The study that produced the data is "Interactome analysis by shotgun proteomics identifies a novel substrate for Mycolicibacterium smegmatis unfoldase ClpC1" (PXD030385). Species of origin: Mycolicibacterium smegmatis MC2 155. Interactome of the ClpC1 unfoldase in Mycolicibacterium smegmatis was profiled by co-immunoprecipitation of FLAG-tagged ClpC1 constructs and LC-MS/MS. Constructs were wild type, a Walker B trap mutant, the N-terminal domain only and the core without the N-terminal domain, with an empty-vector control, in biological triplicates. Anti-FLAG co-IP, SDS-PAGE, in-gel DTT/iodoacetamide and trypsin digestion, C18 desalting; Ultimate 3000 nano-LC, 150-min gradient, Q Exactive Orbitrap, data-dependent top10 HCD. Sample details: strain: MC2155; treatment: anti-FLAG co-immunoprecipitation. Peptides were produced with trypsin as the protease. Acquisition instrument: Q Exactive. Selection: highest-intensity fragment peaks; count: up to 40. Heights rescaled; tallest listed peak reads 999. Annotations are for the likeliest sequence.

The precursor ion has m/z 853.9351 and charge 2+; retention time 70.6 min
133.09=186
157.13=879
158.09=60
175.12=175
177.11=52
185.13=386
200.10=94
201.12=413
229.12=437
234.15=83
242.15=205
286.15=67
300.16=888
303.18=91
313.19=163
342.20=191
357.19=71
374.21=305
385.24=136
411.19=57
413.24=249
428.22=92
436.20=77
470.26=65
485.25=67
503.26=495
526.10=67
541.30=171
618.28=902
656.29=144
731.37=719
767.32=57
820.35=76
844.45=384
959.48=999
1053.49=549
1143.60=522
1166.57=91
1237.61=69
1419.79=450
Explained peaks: 234.15 y2+, 436.20 y4+, 656.29 y6+, 1053.49 y10+, 1166.57 y11+, 1237.61 y12+, 229.12 b2+, 342.20 b3+, 470.26 b4+, 541.30 b5+, 767.32 y7-NH3+, 731.37 y14-NH3++, 201.12 a2+, 313.19 IQA internal, 618.28 PTAQGY internal
Candidate peptides:
#1 DIIQALPTAQGYSDSK: 0.99
PTMs: none | Elemental formula: C74H119N19O27 | Precursor mass error: +2.0 ppm | Matched intensity: 37% | Backbone bonds with an ion: 8 of 15 | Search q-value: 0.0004 | Residues whose order the peaks leave open: D1-I2, P7-Q10, G11-Y12, S13-D14, S15-K16